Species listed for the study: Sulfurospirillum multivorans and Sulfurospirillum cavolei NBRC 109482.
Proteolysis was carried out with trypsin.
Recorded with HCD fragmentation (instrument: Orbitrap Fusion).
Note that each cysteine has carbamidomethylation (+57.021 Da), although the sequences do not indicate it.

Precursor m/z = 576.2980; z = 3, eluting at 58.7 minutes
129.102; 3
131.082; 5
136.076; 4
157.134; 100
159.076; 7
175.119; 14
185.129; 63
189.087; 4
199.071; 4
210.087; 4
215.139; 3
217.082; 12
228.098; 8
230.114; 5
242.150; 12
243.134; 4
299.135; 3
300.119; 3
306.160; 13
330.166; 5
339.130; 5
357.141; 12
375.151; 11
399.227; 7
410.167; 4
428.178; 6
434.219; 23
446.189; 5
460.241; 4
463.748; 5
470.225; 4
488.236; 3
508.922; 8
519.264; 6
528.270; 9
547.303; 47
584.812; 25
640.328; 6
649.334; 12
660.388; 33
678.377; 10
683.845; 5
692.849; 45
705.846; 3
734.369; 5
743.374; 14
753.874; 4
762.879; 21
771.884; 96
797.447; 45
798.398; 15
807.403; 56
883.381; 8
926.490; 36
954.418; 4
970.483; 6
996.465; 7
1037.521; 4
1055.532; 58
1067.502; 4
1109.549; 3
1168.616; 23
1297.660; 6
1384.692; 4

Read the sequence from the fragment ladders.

The precursor ion (m/z 576.2980, charge 3+) has a neutral mass of 1725.872 Da.

y fragments, read from the C-terminus, starting with one water and one proton (19.018):
y1 175.119: +156.101 = R
y2 306.160: +131.041 = M
y3 434.219: +128.059 = Q
y4 547.303: +113.084 = L/I
y5 660.388: +113.085 = L/I
y6 797.447: +137.059 = H
y7 926.490: +129.043 = E
y8 1055.532: +129.042 = E
y9 1168.616: +113.084 = L/I
y10 1297.660: +129.044 = E
y11 1384.692: +87.032 = S
From the end of the y ladder to the whole peptide (MH+): 342.19 = a gap, perhaps R + W

Reading from the N-terminal end, the b series starts at a proton (1.007):
b2 185.129: +184.122 = a gap, perhaps A + L/I
b3 242.150: +57.021 = G
b? 1067.502: +825.352 = a gap, left open

Joining the ladders at b 242.150 and y 1384.692: 101.04 = T

That gives {184.122}GTSELEEHLLQMR; these steps do not settle the rest. L = Leu or Ile.

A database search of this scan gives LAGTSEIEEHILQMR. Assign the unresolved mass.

Gap 184.122 -> LA (184.121)
Total: 1725.872 Da calculated, 1725.872 Da from the precursor.

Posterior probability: 99%
Identified fragments: int. GT-CO (131.082) | a2 (157.134) | int. GT (159.076) | y1 (175.119) | b2 (185.129) | int. TS (189.087) | int. SE-H2O (199.071) | int. EI-CO (215.139) | int. SE (217.082) | int. AGT (230.114) | b3 (242.150) | int. EI (243.134) | y2 (306.160) | int. SEI (330.166) | int. GTSE (375.151) | y6^2 (399.227) | y3 (434.219) | y7^2 (463.748) | y8-H2O^2 (519.264) | y8^2 (528.270) | y4 (547.303) | y9^2 (584.812) | y10-H2O^2 (640.328) | y10^2 (649.334) | y5 (660.388) | y11-H2O^2 (683.845) | y11^2 (692.849) | y12-H2O^2 (734.369) | y12^2 (743.374) | y13-H2O^2 (762.879) | y13^2 (771.884) | y6 (797.447) | y14-H2O^2 (798.398) | y14^2 (807.403) | y7 (926.490) | y8-H2O (1037.521) | y8 (1055.532) | b10 (1067.502) | y9 (1168.616) | y10 (1297.660) | y11 (1384.692)